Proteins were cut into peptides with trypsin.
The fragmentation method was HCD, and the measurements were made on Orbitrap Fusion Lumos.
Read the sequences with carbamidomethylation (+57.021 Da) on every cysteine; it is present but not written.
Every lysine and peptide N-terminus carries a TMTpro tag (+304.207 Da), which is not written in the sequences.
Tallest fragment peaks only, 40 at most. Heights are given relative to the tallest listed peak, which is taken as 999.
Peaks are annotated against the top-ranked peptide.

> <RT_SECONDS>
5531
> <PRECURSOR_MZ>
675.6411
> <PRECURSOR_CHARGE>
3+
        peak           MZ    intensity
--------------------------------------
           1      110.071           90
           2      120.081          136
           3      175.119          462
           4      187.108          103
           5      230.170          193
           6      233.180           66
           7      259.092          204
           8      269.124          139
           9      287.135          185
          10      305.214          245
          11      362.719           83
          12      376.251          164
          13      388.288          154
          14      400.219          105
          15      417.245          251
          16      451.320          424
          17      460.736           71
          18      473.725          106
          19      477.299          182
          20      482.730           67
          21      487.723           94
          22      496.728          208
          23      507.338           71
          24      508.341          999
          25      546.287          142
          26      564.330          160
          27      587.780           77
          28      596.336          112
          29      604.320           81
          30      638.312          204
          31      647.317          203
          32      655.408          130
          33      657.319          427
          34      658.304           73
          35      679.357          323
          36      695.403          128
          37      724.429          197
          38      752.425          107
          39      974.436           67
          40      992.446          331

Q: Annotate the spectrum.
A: 508.34 y2; 451.32 y1; 992.45 b7-H3PO4; 679.36 b4; 305.21 intact tag; 724.43 y4-H3PO4; 477.30 b2; 376.25 b1; 564.33 b3; 120.08 F immonium; 655.41 y3; 362.72 y4-H3PO4²⁺

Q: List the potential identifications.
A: ATSDES[Phospho]DIS[Phospho]FGK
How sure: 99%
Alternative assignments: n/a

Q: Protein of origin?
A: Claudin-15 (Cldn15, Q9Z0S5), residues 209 to 220.

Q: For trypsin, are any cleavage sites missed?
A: No missed sites.